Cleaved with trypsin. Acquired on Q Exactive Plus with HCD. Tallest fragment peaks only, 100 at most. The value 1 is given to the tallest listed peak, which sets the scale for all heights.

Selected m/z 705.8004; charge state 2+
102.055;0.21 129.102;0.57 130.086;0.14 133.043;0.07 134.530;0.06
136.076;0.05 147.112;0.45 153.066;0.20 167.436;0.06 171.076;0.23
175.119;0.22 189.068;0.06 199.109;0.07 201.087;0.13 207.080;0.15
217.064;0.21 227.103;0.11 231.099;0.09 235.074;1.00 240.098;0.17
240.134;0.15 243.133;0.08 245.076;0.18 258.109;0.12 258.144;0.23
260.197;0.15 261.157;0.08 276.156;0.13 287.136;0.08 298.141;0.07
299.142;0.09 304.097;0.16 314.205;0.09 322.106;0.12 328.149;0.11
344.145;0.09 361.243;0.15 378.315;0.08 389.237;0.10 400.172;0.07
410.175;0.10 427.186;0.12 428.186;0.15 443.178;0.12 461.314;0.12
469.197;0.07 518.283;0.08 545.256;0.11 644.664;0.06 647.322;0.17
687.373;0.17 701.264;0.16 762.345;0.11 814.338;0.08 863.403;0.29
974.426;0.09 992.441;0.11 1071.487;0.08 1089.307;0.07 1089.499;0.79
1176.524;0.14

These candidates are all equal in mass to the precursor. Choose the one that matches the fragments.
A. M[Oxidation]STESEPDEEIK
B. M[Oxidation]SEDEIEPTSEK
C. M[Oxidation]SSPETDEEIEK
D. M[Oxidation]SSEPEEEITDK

Best fit: C

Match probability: 99%
Peak annotations: E immonium at 102.055 | y1-H2O at 129.102 | y1-NH3 at 130.086 | y1 at 147.112 | b2-CH4SO at 171.076 | int. PE-CO at 199.109 | a2 at 207.080 | b2-H2O at 217.064 | int. PE at 227.103 | int. ET at 231.099 | b2 at 235.074 | int. EI at 243.133 | int. DE at 245.076 | b3-CH4SO at 258.109 | y2-H2O at 258.144 | y2 at 276.156 | b3-H2O at 304.097 | b3 at 322.106 | int. PET at 328.149 | y3 at 389.237 | int. PETD at 443.178 | y4 at 518.283 | y9++ at 545.256 | y5 at 647.322 | int. PETDEE at 701.264 | y6 at 762.345 | y7 at 863.403 | y8-H2O at 974.426 | y8 at 992.441 | y9-H2O at 1071.487 | y9 at 1089.499 | y10 at 1176.524